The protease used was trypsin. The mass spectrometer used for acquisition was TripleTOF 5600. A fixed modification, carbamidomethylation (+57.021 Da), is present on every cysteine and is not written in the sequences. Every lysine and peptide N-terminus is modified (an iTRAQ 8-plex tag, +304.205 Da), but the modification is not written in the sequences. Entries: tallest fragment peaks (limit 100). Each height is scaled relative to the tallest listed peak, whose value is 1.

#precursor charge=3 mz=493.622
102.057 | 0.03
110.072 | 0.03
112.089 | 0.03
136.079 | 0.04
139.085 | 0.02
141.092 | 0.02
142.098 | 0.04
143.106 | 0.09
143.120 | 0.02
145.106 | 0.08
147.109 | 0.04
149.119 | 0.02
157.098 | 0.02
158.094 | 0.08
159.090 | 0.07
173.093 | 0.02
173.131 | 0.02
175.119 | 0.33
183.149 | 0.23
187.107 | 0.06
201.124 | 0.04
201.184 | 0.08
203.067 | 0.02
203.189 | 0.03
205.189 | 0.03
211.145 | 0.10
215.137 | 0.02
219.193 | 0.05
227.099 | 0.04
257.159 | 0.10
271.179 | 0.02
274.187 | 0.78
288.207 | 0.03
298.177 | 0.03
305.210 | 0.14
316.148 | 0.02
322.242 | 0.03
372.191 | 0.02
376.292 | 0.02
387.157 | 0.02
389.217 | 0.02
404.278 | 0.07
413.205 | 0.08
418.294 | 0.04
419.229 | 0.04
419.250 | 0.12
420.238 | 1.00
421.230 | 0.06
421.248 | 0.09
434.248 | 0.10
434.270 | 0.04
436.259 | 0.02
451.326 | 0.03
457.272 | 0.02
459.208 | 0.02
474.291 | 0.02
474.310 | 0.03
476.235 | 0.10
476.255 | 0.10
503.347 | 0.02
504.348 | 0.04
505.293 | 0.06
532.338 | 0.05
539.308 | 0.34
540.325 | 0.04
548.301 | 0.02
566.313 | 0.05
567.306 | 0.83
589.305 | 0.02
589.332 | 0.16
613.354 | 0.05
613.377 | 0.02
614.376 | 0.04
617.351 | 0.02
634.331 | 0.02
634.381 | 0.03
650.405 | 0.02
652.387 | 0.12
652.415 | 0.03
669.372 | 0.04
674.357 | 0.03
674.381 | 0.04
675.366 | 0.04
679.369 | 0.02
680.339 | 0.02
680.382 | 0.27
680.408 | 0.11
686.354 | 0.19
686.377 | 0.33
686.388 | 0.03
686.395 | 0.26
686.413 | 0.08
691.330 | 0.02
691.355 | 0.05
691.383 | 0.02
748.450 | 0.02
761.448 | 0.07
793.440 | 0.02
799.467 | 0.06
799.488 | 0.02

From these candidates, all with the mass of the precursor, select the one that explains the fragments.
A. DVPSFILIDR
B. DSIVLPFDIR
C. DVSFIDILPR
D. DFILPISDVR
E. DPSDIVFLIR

The answer is D, DFILPISDVR. In terms of matched b and y ions, the counts are 2 for A, 3 for B, 3 for C, 10 for D and 3 for E.

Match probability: 99%
Annotation:
y1: 175.119
y2: 274.187
y3: 389.217
y4: 476.255
y5: 589.332
y6: 686.388
y7: 799.467
b1: 420.238
b2: 567.306
b3: 680.382
y1-17: 158.094
y2-17: 257.159
y3-17: 372.191
a2: 539.308
a3: 652.387
int IS-28: 173.131
int LP-28: 183.149
int IS: 201.124
int SD: 203.067
int LP: 211.145
int PIS: 298.177
int ISD: 316.148
int PISD: 413.205